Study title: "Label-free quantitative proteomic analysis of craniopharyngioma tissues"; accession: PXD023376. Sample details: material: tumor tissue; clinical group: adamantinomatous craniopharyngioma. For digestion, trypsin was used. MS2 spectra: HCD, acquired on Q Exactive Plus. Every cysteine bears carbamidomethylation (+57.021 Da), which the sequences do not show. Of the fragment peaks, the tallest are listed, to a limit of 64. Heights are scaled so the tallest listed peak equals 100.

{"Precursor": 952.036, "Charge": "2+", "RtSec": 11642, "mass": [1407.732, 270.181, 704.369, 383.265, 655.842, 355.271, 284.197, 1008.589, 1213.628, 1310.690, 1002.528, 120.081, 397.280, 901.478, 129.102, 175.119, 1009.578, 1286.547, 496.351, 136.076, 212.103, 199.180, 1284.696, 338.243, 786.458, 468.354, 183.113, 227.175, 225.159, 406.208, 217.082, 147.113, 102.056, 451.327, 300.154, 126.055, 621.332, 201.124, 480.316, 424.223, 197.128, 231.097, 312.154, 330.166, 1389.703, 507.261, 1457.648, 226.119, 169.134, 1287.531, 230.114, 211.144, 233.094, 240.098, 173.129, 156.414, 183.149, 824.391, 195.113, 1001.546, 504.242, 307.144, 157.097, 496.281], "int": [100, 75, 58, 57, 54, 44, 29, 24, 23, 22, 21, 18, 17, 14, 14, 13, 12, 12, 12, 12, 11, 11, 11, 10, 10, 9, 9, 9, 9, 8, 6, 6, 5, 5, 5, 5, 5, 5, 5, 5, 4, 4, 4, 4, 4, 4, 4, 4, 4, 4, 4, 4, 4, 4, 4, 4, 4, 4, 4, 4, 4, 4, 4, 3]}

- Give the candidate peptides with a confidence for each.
  VGLIIPPPNPLAVDLSCK (prob. 0.99)

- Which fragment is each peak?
  y(1) = 147.113, y(2) = 307.144, y(4) = 507.261, y(9) = 1002.528, y(11) = 1213.628, y(12) = 1310.690, y(12)++ = 655.842, y(13) = 1407.732, y(13)++ = 704.369, b(2) = 157.097, b(3) = 270.181, b(4) = 383.265, b(5) = 496.351, a(2) = 129.102, a(4) = 355.271, a(5) = 468.354, internal-LS-CO = 173.129, internal-LS-H2O = 183.113, internal-IP-CO = 183.149, internal-PP = 195.113, internal-LI-CO = 199.180, internal-LS = 201.124, internal-IP = 211.144, internal-PN = 212.103, internal-LI = 227.175, internal-GLI = 284.197, internal-GLII = 397.280, internal-PPPN = 406.208

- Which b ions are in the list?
  b2, b3, b4 and b5.

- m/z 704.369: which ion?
  m/z 704.369 is due to y(13)++, that is, the last 13 residues (PPPNPLAVDLSCK), charge 2+.